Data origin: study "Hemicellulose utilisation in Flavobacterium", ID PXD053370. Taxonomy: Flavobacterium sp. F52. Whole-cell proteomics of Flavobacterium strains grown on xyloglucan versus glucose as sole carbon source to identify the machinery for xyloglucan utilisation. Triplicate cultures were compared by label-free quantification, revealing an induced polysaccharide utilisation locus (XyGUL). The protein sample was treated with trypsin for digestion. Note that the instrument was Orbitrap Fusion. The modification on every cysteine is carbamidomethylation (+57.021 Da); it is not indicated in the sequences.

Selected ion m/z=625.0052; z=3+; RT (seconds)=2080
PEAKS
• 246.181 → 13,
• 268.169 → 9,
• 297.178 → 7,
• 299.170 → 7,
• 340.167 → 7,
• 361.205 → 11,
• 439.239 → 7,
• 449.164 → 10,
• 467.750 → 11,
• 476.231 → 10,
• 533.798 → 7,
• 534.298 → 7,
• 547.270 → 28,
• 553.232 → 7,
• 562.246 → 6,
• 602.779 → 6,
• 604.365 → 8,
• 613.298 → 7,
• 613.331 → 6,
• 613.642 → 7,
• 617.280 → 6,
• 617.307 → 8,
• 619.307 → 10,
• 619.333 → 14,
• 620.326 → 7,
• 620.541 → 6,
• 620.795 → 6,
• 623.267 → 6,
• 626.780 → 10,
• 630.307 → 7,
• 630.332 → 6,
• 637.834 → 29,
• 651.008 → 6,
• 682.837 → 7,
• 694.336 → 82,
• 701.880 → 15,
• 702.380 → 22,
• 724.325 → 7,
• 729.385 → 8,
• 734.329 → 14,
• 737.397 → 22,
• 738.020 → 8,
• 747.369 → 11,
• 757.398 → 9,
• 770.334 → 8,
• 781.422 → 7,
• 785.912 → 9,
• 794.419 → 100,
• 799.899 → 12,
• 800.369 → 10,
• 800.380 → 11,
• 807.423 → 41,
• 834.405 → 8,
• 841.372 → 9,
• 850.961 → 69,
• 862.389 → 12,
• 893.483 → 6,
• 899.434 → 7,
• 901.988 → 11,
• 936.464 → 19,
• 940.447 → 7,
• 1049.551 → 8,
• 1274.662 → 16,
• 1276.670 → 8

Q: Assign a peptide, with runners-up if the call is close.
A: ATINAKPQLEIFADDVK
ID confidence: 0.99

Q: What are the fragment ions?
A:
y2 +VK 246.181
y3 +D 361.205
y4 +D 476.231
y5 +A 547.270
y6 +F 694.336
y7 +I 807.423
y8 +E 936.464
y9 +L 1049.551
y11 +PQ 1274.662
y11^2+ 637.834
y12^2+ +K 701.880
y13^2+ +A 737.397
y14^2+ +N 794.419
y15^2+ +I 850.961
b10^2+ 533.798
y14-NH3^2+ 785.912
b3-H2O 268.169
parent-NH3^3+ 619.333
internal INA 299.170
internal FADD 449.164
b10^2+ M+1 534.298
y12^2+ M+1 702.380

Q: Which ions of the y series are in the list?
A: y2, y3, y4, y5, y6, y7, y8, y9, y11, y12, y13, y14 and y15.

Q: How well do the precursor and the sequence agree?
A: Error -2.9 ppm vs. calculated m/z 625.0070.

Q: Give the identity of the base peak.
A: At m/z 794.419: y14^2+, corresponding to the last 14 residues (NAKPQLEIFADDVK), charge 2+.